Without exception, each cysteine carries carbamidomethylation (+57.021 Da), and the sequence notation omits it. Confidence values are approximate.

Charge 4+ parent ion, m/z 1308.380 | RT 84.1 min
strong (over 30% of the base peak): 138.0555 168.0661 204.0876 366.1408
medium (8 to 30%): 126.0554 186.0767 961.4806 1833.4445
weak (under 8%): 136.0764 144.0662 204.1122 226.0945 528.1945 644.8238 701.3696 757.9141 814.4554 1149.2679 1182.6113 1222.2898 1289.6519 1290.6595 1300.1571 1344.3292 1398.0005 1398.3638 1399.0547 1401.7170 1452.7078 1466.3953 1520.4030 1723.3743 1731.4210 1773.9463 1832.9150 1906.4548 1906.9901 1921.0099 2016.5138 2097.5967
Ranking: no peptide assigned

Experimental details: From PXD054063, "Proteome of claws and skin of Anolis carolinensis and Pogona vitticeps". Species listed for the study: Anolis carolinensis and Pogona vitticeps. Recorded for this sample: material: back skin. Protein digestion was performed with trypsin. Setup: Orbitrap Exploris 480, HCD.